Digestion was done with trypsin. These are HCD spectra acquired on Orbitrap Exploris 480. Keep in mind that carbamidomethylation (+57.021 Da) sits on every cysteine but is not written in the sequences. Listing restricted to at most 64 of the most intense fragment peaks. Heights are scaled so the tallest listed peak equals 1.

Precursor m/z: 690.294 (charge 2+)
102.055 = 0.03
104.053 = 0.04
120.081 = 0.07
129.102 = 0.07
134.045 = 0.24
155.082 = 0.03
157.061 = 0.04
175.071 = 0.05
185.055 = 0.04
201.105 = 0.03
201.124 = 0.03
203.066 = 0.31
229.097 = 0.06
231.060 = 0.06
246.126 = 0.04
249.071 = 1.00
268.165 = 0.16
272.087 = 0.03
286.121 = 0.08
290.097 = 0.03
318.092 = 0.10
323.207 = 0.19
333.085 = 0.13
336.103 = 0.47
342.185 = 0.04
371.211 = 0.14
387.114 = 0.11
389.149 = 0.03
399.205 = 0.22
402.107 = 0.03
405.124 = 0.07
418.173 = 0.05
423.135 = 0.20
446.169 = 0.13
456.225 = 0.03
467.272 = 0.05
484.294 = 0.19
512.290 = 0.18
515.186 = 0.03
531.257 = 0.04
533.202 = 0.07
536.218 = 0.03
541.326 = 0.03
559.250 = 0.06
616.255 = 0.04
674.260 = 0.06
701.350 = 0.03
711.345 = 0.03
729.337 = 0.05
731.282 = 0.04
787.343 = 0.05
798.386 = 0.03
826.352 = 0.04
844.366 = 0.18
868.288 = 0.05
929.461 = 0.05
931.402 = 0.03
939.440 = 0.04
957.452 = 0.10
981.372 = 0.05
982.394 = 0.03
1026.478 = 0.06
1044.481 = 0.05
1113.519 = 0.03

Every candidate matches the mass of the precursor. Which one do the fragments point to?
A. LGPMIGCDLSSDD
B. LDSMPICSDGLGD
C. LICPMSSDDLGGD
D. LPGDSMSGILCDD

A
b and y ions that find a matching peak: 13 for A, 1 for B, 1 for C and 3 for D.

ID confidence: 99%
Marked peaks: 104.05 is immonium M, 134.05 is y1, 155.08 is internal-GP, 157.06 is internal-SS-18, 175.07 is internal-SS, 185.06 is internal-SD-18, 201.12 is internal-LS, 203.07 is internal-SD, 231.06 is y2-18, 249.07 is y2, 268.17 is b3, 272.09 is internal-SSD-18, 286.12 is internal-GPM, 290.10 is internal-SSD, 318.09 is y3-18, 333.09 is internal-GCD, 336.10 is y3, 342.19 is internal-PMI, 371.21 is a4, 389.15 is internal-CDL, 399.21 is b4, 405.12 is y4-18, 423.14 is y4, 446.17 is internal-IGCD, 484.29 is a5, 512.29 is b5, 536.22 is y5, 674.26 is internal-PMIGCD, 701.35 is a7, 729.34 is b7, 826.35 is b8-18, 844.37 is b8, 929.46 is a9, 939.44 is b9-18, 957.45 is b9, 981.37 is y9, 1026.48 is b10-18, 1044.48 is b10